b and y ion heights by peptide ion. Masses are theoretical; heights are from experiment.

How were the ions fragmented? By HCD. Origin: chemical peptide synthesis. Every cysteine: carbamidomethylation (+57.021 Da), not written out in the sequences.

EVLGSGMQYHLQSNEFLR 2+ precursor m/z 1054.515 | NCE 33
175.119 357 y1+
229.118 423 b2+
288.203 96 y2+
342.202 51 b3+
399.224 36 b4+
435.271 260 y3+
486.256 27 b5+
543.277 90 b6+
564.314 96 y4+
572.299 142 y9++
653.831 31 y10++
674.318 92 b7+
678.357 146 y5+
717.860 81 y11++
765.389 592 y6+
783.380 110 y12++
802.376 93 b8+
811.891 182 y13++
837.383 23 b15++
855.407 185 y14++
883.918 410 y15++
893.448 823 y7+
940.460 518 y16++
965.440 66 b9+
989.994 64 y17++
1006.532 808 y8+
1102.499 196 b10+
1143.591 999 y9+
1215.583 113 b11+
1306.654 547 y10+
1343.641 72 b12+
1430.673 19 b13+
1434.712 279 y11+
1565.753 62 y12+
1622.774 153 y13+
1673.759 24 b15+
1709.806 76 y14+
1766.828 186 y15+
1879.912 40 y16+
1933.911 17 b17+

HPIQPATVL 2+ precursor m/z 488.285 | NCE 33
132.102 345 y1+
231.170 257 y2+
235.119 236 b2+
238.634 91 b4++
287.161 177 b5++
322.679 78 b6++
332.218 14 y3+
348.203 98 b3+
373.203 145 b7++
476.262 999 b4+
500.308 19 y5+
573.314 21 b5+
644.352 174 b6+
745.399 330 b7+
844.468 119 b8+

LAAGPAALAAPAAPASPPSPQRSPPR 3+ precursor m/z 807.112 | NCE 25
175.119 19 y1+
185.128 37 b2+
256.166 10 b3+
313.187 20 b4+
410.240 20 b5+
481.277 69 b6+
552.314 99 b7+
559.807 9 y10++
665.398 55 b8+
687.368 29 y13++
736.435 34 b9+
758.405 26 y15++
806.931 999 y16++
842.450 258 y17++
877.968 425 y18++
934.510 275 y19++
970.029 158 y20++
1005.548 31 y21++
1054.074 83 y22++
1082.585 37 y23++
1118.103 39 y24++
1118.607 30 y10+

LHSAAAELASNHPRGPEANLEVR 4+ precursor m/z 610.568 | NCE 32
175.119 245 y1+
251.150 70 b2+
274.187 548 y2+
403.230 65 y3+
409.219 30 b4+
458.913 79 y12+++
480.257 93 b5+
525.938 52 y14+++
549.617 33 y15+++
551.294 249 b6+
570.810 60 y10++
587.311 144 y16+++
601.799 82 b12++
619.336 812 y11++
630.326 139 y17+++
654.005 266 y18+++
677.684 448 y19+++
687.865 301 y12++
701.363 369 y20+++
728.376 188 b14++
744.887 278 y13++
788.403 722 y14++
823.922 999 y15++
880.464 701 y16++
927.489 58 y8+
944.985 492 y17++
962.475 68 b19++
980.503 420 y18++
1016.022 480 y19++
1051.541 312 y20++

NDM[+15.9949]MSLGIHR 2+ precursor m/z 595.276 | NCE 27
175.119 333 y1+
230.077 271 b2+
312.178 584 y2+
377.113 581 b3+
425.262 124 y3+
480.741 723 y8++
482.283 810 y4+
508.153 123 b4+
538.255 397 y9++
682.399 999 y6+
708.269 29 b6+
765.291 63 b7+
813.440 755 y7+
878.375 44 b8+
960.475 261 y8+
1015.434 130 b9+

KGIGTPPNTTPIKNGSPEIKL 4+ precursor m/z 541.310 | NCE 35
132.102 142 y1+
186.124 27 b2+
260.197 456 y2+
277.668 50 b6++
299.208 80 b3+
300.192 231 y5++
326.195 45 b7++
356.229 80 b4+
373.281 179 y3+
383.216 17 b8++
399.240 68 y11+++
433.740 88 b9++
457.277 999 b5+
493.287 119 y9++
502.324 43 y4+
549.830 29 y10++
554.330 240 b6+
569.321 54 y16+++
598.356 628 y11++
599.376 420 y5+
648.880 81 y12++
686.408 22 y6+
699.404 53 y13++
738.912 17 b15++
743.430 55 y7+
756.425 29 y14++
765.425 263 b8+
804.951 40 y15++
857.473 147 y8+
866.473 53 b9+
967.521 47 b10+
985.568 159 y9+
1098.652 30 y10+
1195.704 50 y11+

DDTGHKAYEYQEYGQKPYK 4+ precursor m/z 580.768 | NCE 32
147.113 368 y1+
231.061 535 b2+
310.176 200 y2+
332.109 56 b3+
360.706 112 y6++
363.164 35 b7++
407.229 999 y3+
435.215 53 y10+++
442.237 430 y7++
444.696 63 b8++
506.759 106 y8++
509.217 97 b9++
526.189 117 b5+
535.324 285 y4+
570.788 119 y9++
590.749 223 b10++
598.961 36 y14+++
644.648 110 y15+++
652.320 371 y10++
654.284 71 b6+
654.778 227 b11++
663.382 95 y5+
663.655 130 y16+++
697.337 199 y17+++
716.841 175 y11++
719.299 172 b12++
720.404 829 y6+
725.320 154 b18+++
725.321 154 b7+
735.680 58 y18+++
798.372 106 y12++
833.891 119 y13++
883.467 617 y7+
888.385 79 b8+
897.938 126 y14++
1012.510 440 y8+
1017.427 168 b9+
1140.568 81 y9+
1180.491 84 b10+

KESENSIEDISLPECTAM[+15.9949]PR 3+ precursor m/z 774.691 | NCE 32
173.092 539 b3++
175.119 127 y1+
272.172 208 y2+
489.213 735 y8++
545.755 82 y9++
591.292 164 y5+
616.786 69 b11++
675.294 125 b6+
751.323 251 y6+
788.378 159 b7+
880.365 152 y7+
917.421 160 b8+
977.418 999 y8+
1032.448 382 b9+
1090.502 59 y9+
1145.532 99 b10+
1177.534 55 y10+
1232.564 120 b11+
1345.648 70 b12+